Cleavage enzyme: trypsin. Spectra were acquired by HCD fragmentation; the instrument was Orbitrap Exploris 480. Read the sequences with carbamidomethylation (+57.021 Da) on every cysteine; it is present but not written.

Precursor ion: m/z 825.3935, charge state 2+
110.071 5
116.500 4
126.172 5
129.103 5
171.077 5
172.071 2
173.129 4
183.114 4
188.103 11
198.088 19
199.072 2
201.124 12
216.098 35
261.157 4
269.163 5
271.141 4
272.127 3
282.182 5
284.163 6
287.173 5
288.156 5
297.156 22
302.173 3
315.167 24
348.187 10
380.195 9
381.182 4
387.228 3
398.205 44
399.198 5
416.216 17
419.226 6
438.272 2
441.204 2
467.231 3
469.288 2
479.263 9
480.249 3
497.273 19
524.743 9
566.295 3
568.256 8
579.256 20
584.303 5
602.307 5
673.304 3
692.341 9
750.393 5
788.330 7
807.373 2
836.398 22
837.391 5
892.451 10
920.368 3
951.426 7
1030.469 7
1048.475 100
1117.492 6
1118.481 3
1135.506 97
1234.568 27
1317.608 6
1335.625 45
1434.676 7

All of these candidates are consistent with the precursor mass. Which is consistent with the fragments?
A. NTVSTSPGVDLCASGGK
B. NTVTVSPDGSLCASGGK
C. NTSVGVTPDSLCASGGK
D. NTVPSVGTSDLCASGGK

B, NTVTVSPDGSLCASGGK.

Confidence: 0.99
Peak annotations:
y1-H2O 129.10
TV-CO internal 173.13
TV-H2O internal 183.11
a2 188.10
b2-H2O 198.09
b2-NH3 199.07
TV internal 201.12
b2 216.10
y3 261.16
VSP internal 284.16
a3 287.17
TVS internal 288.16
b3-H2O 297.16
TVT internal 302.17
b3 315.17
y4 348.19
y8-H2O²⁺ 381.18
b4-H2O 398.21
b4 416.22
y5 419.23
b5-H2O 497.27
y11²⁺ 524.74
y12²⁺ 568.26
y6 579.26
b6-H2O 584.30
y7 692.34
y9 836.40
y10 951.43
y11-H2O 1030.47
y11 1048.48
y12-H2O 1117.49
y12-NH3 1118.48
y12 1135.51
y13 1234.57
y14-H2O 1317.61
y14 1335.63
y15 1434.68